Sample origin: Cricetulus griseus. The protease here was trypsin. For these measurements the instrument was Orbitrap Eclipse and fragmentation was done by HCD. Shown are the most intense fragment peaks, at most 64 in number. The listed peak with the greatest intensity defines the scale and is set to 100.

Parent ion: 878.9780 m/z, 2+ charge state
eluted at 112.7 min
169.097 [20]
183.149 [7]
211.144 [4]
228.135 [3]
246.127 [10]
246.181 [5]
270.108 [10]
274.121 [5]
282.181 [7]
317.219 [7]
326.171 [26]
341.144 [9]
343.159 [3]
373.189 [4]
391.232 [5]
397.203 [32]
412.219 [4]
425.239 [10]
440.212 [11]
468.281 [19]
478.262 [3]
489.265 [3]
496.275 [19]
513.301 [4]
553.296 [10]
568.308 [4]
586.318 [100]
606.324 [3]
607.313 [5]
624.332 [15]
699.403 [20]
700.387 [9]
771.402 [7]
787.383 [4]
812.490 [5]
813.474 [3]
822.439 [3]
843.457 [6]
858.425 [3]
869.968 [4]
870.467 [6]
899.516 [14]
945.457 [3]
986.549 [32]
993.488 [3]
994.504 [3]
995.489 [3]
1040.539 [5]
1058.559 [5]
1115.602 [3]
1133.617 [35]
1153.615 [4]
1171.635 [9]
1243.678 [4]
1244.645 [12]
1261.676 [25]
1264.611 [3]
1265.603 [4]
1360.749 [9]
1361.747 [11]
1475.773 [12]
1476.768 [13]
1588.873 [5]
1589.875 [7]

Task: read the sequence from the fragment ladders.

Charge 2+ and m/z 878.9780 put the neutral mass of the precursor at 1755.941 Da.

y-ion ladder, read starting at the C-terminus, from H2O plus a proton (19.018):
y2 246.181: +227.163 = a gap (could be K + V, in either order)
y3 317.219: +71.038 = A
y5 489.265: +172.046 = a gap (could be D + G, in either order)
y6 586.318: +97.053 = P
y7 699.403: +113.085 = L/I
y8 812.490: +113.087 = L/I
y9 899.516: +87.026 = S
y10 986.549: +87.033 = S
y11 1133.617: +147.068 = F
y12 1261.676: +128.059 = Q
y13 1360.749: +99.073 = V
y14 1475.773: +115.024 = D
Gap between the last y ion and the whole peptide (MH+): 281.18 = residues left unassigned

The b ladder begins at 1.007 (a proton) and is read from the N-terminus:
b2 169.097: +168.090 = a gap (could be A + P, in either order)
b3 282.181: +113.084 = L/I
b4 397.203: +115.022 = D
b5 496.275: +99.072 = V
b6 624.332: +128.057 = Q
b7 771.402: +147.070 = F
b8 858.425: +87.023 = S
b9 945.457: +87.032 = S
b10 1058.559: +113.102 = L/I
b11 1171.635: +113.076 = L/I

Result: [168.090]LDVQFSSLLP[172.046]A[227.163], incomplete where a mass is shown. Each L may be isoleucine.

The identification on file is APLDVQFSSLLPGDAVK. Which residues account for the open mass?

- AP: calculated 168.090, observed 168.090
- GD: calculated 172.048, observed 172.046
- VK: calculated 227.163, observed 227.163
Whole peptide: calculated 1755.941 Da, measured 1755.941.

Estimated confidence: secure
Ions assigned:
- b2, 169.097
- internal PL-CO, 183.149
- internal PL, 211.144
- internal VQ, 228.135
- y2, 246.181
- internal PGD, 270.108
- b3, 282.181
- y3, 317.219
- internal PLD, 326.171
- internal PGDA, 341.144
- internal DVQ, 343.159
- b4, 397.203
- internal PLDV, 425.239
- internal PGDAV, 440.212
- a5, 468.281
- b5-H2O, 478.262
- y5, 489.265
- b5, 496.275
- internal PLDVQ, 553.296
- y6-H2O, 568.308
- y6, 586.318
- b6-H2O, 606.324
- b6-NH3, 607.313
- b6, 624.332
- y7, 699.403
- b7, 771.402
- y8, 812.490
- y16(2+), 843.457
- b8, 858.425
- precursor-H2O(2+), 869.968
- precursor-NH3(2+), 870.467
- y9, 899.516
- b9, 945.457
- y10, 986.549
- b10-H2O, 1040.539
- b10, 1058.559
- y11-H2O, 1115.602
- y11, 1133.617
- b11-H2O, 1153.615
- b11, 1171.635
- y12-H2O, 1243.678
- y12-NH3, 1244.645
- y12, 1261.676
- y13, 1360.749
- y13 M+1, 1361.747
- y14, 1475.773
- y14 M+1, 1476.768